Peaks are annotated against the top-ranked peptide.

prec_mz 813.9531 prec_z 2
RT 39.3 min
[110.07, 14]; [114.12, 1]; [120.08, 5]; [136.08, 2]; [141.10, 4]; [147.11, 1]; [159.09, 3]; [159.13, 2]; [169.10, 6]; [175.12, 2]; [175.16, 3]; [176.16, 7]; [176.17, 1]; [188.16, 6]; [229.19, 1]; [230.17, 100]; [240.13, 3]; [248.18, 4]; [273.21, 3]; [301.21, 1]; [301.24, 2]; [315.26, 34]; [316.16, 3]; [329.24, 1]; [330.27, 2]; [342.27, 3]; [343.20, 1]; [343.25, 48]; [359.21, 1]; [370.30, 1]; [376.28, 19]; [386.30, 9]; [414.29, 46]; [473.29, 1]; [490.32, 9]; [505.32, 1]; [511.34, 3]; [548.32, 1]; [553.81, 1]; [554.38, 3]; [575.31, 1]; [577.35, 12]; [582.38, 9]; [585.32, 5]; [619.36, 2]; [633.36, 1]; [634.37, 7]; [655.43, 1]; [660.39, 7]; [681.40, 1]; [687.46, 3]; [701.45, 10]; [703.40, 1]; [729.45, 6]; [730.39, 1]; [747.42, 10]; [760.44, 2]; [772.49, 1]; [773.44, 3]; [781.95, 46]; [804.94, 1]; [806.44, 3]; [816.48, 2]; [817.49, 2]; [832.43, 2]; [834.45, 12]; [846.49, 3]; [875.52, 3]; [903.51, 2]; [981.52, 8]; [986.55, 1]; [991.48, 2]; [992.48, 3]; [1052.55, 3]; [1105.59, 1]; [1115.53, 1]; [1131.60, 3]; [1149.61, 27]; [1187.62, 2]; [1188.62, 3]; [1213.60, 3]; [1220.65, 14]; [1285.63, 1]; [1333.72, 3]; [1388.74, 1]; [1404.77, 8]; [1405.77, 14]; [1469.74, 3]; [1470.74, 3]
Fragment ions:
120.08 → imm. F
230.17 → intact tag
240.13 → internal APA
315.26 → a1
316.16 → internal PAF
343.25 → b1
376.28 → y1
386.30 → a2
414.29 → b2
473.29 → y2-NH3
490.32 → y2
511.34 → b3
554.38 → a4
577.35 → y3
582.38 → b4
660.39 → y4-CH4SO
701.45 → a5
729.45 → b5
747.42 → y5-CH4SO
781.95 → p-CH4SO^2
804.94 → p-H2O^2
816.48 → b6
834.45 → y6-CH4SO
875.52 → a7
903.51 → b7
981.52 → y7-CH4SO
986.55 → b8-CH4SO
1052.55 → y8-CH4SO
1149.61 → y9-CH4SO
1187.62 → b10-CH4SO
1188.62 → b10-CH4SO M+1
1213.60 → y9
1220.65 → y10-CH4SO
Proposed peptide: (+229.16)-IAPAFSSM(+15.99)SNK(+229.16)
Posterior probability: 99%
Other candidates: none close
Modified residues: a TMT 6/10/11-plex tag on the N-terminus, oxidation on M8 and a TMT 6/10/11-plex tag on K11; Molecular formula: C66[13C]8H121N15[15N]2O21S; Calculated mass: 1625.8853 Da; Precursor mass error: +3.9 ppm; Matched intensity: 74%; Protein match: Thioredoxin-like protein 1 (TXNL1, O43396); Protein's organism: Homo sapiens; Observed mass: 1625.892 Da; Residues the ladder does not order: none

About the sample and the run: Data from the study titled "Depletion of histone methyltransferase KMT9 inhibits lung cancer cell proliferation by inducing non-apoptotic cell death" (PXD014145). Taxonomy: Homo sapiens. Conditions of this sample: strain: A549; material: cells; time: 3 days after transfection; medium: DMEM with 10% fetal calf serum; mixed conditions: siControl and siKMT9alpha knock-down, 4 replicates each. The digestion used trypsin. Acquired on Q Exactive with HCD.